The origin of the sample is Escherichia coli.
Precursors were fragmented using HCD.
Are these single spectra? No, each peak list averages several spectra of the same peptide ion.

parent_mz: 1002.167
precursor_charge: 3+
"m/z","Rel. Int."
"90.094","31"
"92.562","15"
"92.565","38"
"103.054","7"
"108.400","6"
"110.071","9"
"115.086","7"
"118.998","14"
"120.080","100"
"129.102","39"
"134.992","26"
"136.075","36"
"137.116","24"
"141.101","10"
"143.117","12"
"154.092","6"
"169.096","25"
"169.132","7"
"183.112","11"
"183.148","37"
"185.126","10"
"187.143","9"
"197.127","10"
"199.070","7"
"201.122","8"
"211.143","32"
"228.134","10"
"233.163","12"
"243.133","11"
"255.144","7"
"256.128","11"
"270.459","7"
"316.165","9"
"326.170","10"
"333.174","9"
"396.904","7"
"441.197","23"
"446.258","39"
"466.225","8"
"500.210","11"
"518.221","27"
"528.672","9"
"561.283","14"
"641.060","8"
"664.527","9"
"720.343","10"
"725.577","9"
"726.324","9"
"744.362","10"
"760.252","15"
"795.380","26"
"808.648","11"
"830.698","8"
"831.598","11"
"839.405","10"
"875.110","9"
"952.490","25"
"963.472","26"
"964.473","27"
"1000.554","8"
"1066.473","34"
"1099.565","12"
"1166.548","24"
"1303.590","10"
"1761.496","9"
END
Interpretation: LPLDDN(+0.98)GILFIEN(+0.98)VGNLVCPASFDLGEK (55%); LPLDDN(+0.98)GILFIENVGN(+0.98)LVCPASFDLGEK (35%)
Source protein: Hydrogenase maturation factor HypB (hypB, P0AAN3) | Location: 180-207 | Organism: Escherichia coli
Matched peaks (first sequence): 120.080 (immonium F); 129.102 (y1-H2O); 183.148 (a2); 211.143 (b2); 256.128 (PAS internal); 316.165 (LVC internal); 326.170 (PLD internal); 333.174 (y3); 441.197 (PLDD internal); 446.258 (y4); 518.221 (PASFD internal); 561.283 (y5); 726.324 (b7); 795.380 (y7); 839.405 (b8); 952.490 (b9); 963.472 (y9); 964.473 (y27(3+)); 1066.473 (y10); 1099.565 (b10)